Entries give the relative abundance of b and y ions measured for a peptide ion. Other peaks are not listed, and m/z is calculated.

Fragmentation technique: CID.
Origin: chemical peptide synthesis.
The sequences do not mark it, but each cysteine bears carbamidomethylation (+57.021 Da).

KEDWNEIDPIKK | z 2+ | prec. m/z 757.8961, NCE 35
258.145	2 (b2)
275.208	6 (y2)
357.231	4 (y6^2)
373.172	5 (b3)
388.292	1 (y3)
421.753	1 (y7^2)
458.214	1 (b7^2)
478.774	1 (y8^2)
485.345	69 (y4)
559.251	2 (b4)
564.254	1 (b9^2)
571.814	3 (y9^2)
600.372	6 (y5)
620.796	1 (b10^2)
629.327	4 (y10^2)
673.294	2 (b5)
684.843	7 (b11^2)
693.849	28 (y11^2)
713.456	7 (y6)
802.337	5 (b6)
842.498	4 (y7)
915.421	8 (b7)
956.541	7 (y8)
1030.448	100 (b8)
1127.500	1 (b9)
1142.620	13 (y9)
1240.584	24 (b10)
1257.647	7 (y10)
1368.679	9 (b11)
1386.690	4 (y11)

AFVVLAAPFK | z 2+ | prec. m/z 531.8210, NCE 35
219.113	23 (b2)
267.158	1 (y5^2)
294.181	3 (y2)
318.181	33 (b3)
323.700	1 (y6^2)
373.234	4 (y7^2)
391.234	75 (y3)
417.250	37 (b4)
422.768	12 (y8^2)
462.271	100 (y4)
496.302	1 (y9^2)
601.371	88 (b6)
646.392	54 (y6)
672.408	42 (b7)
745.461	61 (y7)
769.461	2 (b8)
844.529	42 (y8)
916.529	5 (b9)
991.598	1 (y9)

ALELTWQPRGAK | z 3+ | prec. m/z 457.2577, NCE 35
138.089	1 (y3^2)
147.113	1 (y1)
185.128	10 (b2)
216.140	1 (y4^2)
218.150	1 (y2)
264.666	1 (y5^2)
275.171	1 (y3)
314.171	3 (b3)
328.696	2 (y6^2)
421.735	8 (y7^2)
427.255	3 (b4)
431.272	1 (y4)
472.259	8 (y8^2)
528.303	2 (b5)
528.325	2 (y5)
528.801	15 (y9^2)
548.301	3 (b9^2)
593.322	100 (y10^2)
612.330	3 (b11^2)
649.864	2 (y11^2)
656.384	1 (y6)
714.382	1 (b6)
842.441	1 (b7)
842.463	1 (y7)
939.493	1 (b8)
943.511	1 (y8)

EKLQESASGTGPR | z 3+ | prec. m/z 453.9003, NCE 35
165.100	1 (y3^2)
175.119	4 (y1)
186.118	2 (b3^2)
215.624	10 (y4^2)
244.135	10 (y5^2)
250.147	1 (b4^2)
258.145	4 (b2)
272.172	16 (y2)
287.651	39 (y6^2)
314.669	5 (b5^2)
323.169	9 (y7^2)
329.193	91 (y3)
358.185	29 (b6^2)
366.685	7 (y8^2)
371.229	13 (b3)
430.241	75 (y4)
431.207	31 (y9^2)
437.219	100 (b8^2)
465.730	18 (b9^2)
487.262	94 (y5)
495.236	6 (y10^2)
499.287	14 (b4)
516.254	78 (b10^2)
544.765	13 (b11^2)
551.778	11 (y11^2)
574.294	91 (y6)
593.291	6 (b12^2)
615.826	5 (y12^2)
628.330	16 (b5)
645.331	11 (y7)
715.362	10 (b6)
732.363	2 (y8)
786.399	38 (b7)
861.406	1 (y9)
873.431	7 (b8)
930.453	3 (b9)

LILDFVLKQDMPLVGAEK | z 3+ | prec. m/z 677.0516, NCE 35
227.175	6 (b2)
252.145	1 (y5^2)
276.155	1 (y2)
340.259	2 (b3)
347.193	1 (y3)
357.213	19 (y7^2)
404.214	7 (y4)
422.733	4 (y8^2)
455.286	2 (b4)
480.247	2 (y9^2)
503.282	11 (y5)
535.834	8 (b9^2)
544.276	6 (y10^2)
593.348	26 (b10^2)
602.355	16 (b5)
608.324	13 (y11^2)
616.366	8 (y6)
658.868	66 (b11^2)
664.866	14 (y12^2)
701.423	8 (b6)
707.394	4 (b12^2)
713.419	100 (y7)
714.400	46 (y13^2)
763.936	5 (b13^2)
787.934	10 (y14^2)
813.470	5 (b14^2)
814.507	12 (b7)
841.981	2 (b15^2)
844.460	8 (y8)
845.448	23 (y15^2)
877.500	3 (b16^2)
942.021	2 (b17^2)
942.602	7 (b8)
958.532	4 (y17^2)
959.487	9 (y9)
1070.661	2 (b9)
1087.545	3 (y10)
1185.688	10 (b10)
1215.640	1 (y11)
1316.728	10 (b11)
1328.724	1 (y12)
1427.793	1 (y13)
1625.933	1 (b14)

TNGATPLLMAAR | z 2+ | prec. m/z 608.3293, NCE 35
175.119	1 (y1)
216.098	7 (b2)
246.156	3 (y2)
273.119	4 (b3)
317.193	7 (y3)
337.705	1 (y6^2)
344.156	7 (b4)
386.231	1 (y7^2)
436.755	3 (y8^2)
445.204	14 (b5)
448.234	13 (y4)
472.273	5 (y9^2)
542.257	3 (b6)
557.805	3 (y11^2)
561.318	6 (y5)
655.341	2 (b7)
674.402	3 (y6)
768.425	4 (b8)
771.455	100 (y7)
872.502	42 (y8)
899.466	5 (b9)
943.539	5 (y9)
970.503	2 (b10)
1000.561	30 (y10)
1041.540	1 (b11)

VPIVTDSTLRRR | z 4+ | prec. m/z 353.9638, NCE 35
111.078	1 (y2^3)
163.112	1 (y3^3)
166.114	1 (y2^2)
175.119	2 (y1)
197.128	3 (b2)
234.489	1 (y5^3)
244.164	1 (y3^2)
263.500	19 (y6^3)
300.706	3 (y4^2)
301.842	3 (y7^3)
310.213	3 (b3)
331.220	2 (y2)
335.525	9 (y8^3)
368.548	5 (y9^3)
394.746	15 (y6^2)
406.242	11 (y10^3)
409.281	4 (b4)
413.579	1 (b11^3)
438.593	100 (y11^3)
452.260	12 (y7^2)
502.783	12 (y8^2)
510.329	1 (b5)
541.814	1 (b10^2)
552.318	19 (y9^2)
600.405	1 (y4)
608.860	2 (y10^2)
619.864	1 (b11^2)
625.356	2 (b6)
701.453	1 (y5)
712.388	1 (b7)

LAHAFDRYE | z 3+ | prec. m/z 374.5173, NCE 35
148.060	2 (y1)
161.597	1 (b3^2)
185.128	1 (b2)
197.116	1 (b4^2)
234.116	1 (y3^2)
270.650	1 (b5^2)
291.630	1 (y4^2)
311.124	2 (y2)
322.187	3 (b3)
328.164	3 (b6^2)
365.164	4 (y5^2)
393.224	1 (b4)
400.682	3 (y6^2)
406.214	5 (b7^2)
467.225	3 (y3)
469.212	7 (y7^2)
487.746	14 (b8^2)
504.730	100 (y8^2)
540.293	1 (b5)
582.252	12 (y4)
655.320	1 (b6)
729.320	2 (y5)
800.357	3 (y6)
811.421	1 (b7)